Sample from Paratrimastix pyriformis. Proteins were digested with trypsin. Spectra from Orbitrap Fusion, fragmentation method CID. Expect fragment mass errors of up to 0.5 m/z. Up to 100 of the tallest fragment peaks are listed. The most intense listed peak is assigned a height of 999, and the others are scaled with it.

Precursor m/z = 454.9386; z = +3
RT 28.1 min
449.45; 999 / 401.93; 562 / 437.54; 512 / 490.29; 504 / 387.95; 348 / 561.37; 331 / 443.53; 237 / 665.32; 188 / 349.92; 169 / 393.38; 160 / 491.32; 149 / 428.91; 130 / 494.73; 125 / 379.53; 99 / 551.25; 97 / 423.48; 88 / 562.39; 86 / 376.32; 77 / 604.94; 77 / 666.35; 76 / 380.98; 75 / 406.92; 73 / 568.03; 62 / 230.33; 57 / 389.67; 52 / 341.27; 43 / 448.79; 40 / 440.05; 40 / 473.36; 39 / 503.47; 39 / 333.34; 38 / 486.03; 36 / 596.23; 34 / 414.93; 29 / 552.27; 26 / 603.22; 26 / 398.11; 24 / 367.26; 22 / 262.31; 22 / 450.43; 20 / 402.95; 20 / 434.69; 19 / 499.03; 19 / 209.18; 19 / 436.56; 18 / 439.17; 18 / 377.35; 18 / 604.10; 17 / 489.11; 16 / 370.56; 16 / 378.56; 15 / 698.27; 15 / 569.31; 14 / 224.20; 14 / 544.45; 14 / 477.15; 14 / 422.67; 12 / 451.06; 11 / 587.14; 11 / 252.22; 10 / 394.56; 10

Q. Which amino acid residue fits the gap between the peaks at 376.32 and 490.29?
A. Subtraction gives 113.97, which matches the residue mass of asparagine (N) (114.04).

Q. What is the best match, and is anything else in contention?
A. (tmt)-HAINHANK(tmt)
Confidence in the match: 0.99

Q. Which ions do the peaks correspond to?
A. 376.32 = y1 +K(tmt), 490.29 = y2 +N, 561.37 = y3 +A, 349.92 = y4(2+) +H, 406.92 = y5(2+) +N, 367.26 = b1 +(tmt)-H, 551.25 = b3 +AI, 665.32 = b4 +N, 401.93 = b5(2+) +H, 437.54 = b6(2+) +A, 494.73 = b7(2+) +N, 377.35 = y1 iso1, 491.32 = y2 iso1, 552.27 = b3 iso1, 562.39 = y3 iso1, 666.35 = b4 iso1

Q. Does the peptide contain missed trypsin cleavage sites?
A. No missed sites.

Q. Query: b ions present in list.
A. b1, b3, b4, b5, b6 and b7.

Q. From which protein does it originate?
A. 60S ribosomal protein L25 (PAPYR_9730, A0ABQ8UET1), residues 37 to 44.

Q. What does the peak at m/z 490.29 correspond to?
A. The signal at m/z 490.29 is annotated y2: the last 2 residues (NK), charge 1+.